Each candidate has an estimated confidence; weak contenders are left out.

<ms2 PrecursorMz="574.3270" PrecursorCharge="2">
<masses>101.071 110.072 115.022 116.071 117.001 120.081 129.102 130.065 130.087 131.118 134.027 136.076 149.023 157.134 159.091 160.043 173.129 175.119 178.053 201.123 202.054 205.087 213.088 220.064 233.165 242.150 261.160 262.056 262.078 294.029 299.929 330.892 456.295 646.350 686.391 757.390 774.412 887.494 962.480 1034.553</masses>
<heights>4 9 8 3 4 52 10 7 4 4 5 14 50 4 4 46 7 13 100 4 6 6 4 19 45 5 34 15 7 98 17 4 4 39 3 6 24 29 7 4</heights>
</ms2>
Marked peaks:
| m/z | ion |
|---|---|
| 175.119 | y1 +R |
| 646.350 | y6 |
| 774.412 | y7 +Q |
| 887.494 | y8 +L |
| 1034.553 | y9 +F |
| 261.160 | b2 +IF |
| 757.390 | y7-NH3 |
| 233.165 | a2 |
| 242.150 | int(GAI) |
| 101.071 | imm Q |
| 120.081 | imm F |
Call: IFLQGAITER, 0.99
Modifications: none
Formula: C52H86N14O15
Calculated monoisotopic mass: 1146.6397 Da
Bonds covered: 5 of 9
Observed mass: 1146.639 Da

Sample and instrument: The digest was prepared with trypsin. Instrument used: Orbitrap Fusion. Peaks come from MaxQuant's processed lists, in which most multiply charged fragments are given as 1+.